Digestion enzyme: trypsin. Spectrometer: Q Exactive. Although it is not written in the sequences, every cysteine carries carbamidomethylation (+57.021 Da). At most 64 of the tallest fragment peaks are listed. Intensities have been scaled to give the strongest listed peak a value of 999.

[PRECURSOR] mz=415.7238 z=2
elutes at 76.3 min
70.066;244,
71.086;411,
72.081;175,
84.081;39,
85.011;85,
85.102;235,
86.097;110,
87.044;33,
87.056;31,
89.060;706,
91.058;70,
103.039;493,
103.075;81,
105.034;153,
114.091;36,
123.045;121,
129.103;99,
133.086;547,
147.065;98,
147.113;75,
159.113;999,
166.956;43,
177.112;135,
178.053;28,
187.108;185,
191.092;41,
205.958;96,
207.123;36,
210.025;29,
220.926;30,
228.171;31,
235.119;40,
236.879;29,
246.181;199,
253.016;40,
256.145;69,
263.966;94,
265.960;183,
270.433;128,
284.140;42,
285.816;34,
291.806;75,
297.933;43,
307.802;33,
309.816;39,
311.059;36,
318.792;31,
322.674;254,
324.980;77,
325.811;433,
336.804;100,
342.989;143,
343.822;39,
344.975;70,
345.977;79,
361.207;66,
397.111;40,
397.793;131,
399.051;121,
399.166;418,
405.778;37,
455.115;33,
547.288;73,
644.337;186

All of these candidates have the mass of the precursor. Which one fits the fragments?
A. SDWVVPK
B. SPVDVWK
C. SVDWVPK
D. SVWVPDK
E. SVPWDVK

Answer: E, SVPWDVK. Matching b and y ions: 1 for A, 2 for B, 4 for C, 4 for D and 7 for E.

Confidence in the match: 0.99
What each peak is: imm(P) 70.066, imm(V) 72.081, imm(K-NH3) 84.081, y1-H2O 129.103, y1 147.113, a2 159.113, b2 187.108, y2-H2O 228.171, y2 246.181, y5^2 322.674, y3 361.207, int. PWD 399.166, y4 547.288, y5 644.337